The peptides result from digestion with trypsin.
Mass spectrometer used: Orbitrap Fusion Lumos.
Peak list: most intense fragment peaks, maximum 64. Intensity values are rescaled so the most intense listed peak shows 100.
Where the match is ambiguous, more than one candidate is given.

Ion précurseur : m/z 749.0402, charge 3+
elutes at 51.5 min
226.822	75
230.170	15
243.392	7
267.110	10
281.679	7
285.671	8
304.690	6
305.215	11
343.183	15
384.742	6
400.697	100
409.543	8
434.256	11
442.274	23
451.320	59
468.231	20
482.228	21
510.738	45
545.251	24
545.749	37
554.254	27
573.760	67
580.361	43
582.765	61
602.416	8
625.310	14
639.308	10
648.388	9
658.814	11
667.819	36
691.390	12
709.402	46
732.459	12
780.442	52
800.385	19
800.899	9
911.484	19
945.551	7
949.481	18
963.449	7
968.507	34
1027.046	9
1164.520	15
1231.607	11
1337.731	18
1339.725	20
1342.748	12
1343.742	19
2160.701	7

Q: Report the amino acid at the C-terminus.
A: K, lysine.

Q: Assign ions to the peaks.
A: y(1) +K(tmtpro) (451.320) | y(2) +E (580.361) | y(3) +E (709.402) | y(4) +A (780.442) | y(5) +M (911.484) | y(6) +G (968.507) | b(1) +(tmtpro)-H (442.274) | b(2)^2 +Q (285.671) | b(3)^2 +D (343.183) | b(4) +D (800.385) | b(4)^2 (400.697) | b(5) +Y (963.449) | b(5)^2 (482.228) | b(6)^2 +G (510.738) | b(7)^2 +S (554.254) | b(8) +G (1164.520) | b(8)^2 (582.765) | b(9)^2 +L (639.308) | b(10)^2 +G (667.819) | y(2)-18^2 (281.679) | y(3)-18 (691.390) | b(7)-18^2 (545.251) | b(8)-18^2 (573.760) | b(10)-18^2 (658.814) | whole tag (305.215)

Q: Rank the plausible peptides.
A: (tmtpro)-HQDDYGSGLGMAEEK(tmtpro) - near certain, 99%

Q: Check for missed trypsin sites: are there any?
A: Missed sites: 0.

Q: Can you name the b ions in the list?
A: b1, b2, b3, b4, b5, b6, b7, b8, b9 and b10.